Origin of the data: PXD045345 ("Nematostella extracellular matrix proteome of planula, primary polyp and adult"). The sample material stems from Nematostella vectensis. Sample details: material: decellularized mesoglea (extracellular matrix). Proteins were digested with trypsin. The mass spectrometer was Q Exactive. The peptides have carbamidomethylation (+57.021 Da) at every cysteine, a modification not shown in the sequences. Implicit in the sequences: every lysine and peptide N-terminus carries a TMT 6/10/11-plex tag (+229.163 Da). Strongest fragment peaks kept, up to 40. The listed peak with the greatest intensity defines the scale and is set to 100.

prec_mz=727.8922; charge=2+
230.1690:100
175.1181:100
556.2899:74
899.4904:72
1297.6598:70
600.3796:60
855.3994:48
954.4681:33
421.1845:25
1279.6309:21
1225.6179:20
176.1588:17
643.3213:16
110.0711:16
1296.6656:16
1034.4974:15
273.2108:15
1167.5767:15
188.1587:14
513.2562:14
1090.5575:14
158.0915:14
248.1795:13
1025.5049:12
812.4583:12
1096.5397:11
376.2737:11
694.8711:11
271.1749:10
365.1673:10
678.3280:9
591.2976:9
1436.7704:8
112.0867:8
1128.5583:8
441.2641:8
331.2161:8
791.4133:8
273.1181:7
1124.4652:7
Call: PNDSPDVAAALR
Probability correct: 99%
Other contenders: none
Mods: only the fixed ones
Calculated mass: 1453.7728 Da
Mass error: -2.0 ppm
Matched intensity: 63%
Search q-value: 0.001
Taxon: Nematostella vectensis
Peak assignments:
intact tag	230.17
y1	175.12
b3	556.29
y9	899.49
y6	600.38
b6	855.40
b7	954.47
b4	643.32
b10	1167.58
y1-NH3	158.09
b8	1025.50
y8	812.46
b9	1096.54
y2-NH3	271.17
Imm-R-NH3	112.09
y11	1128.56
b2	441.26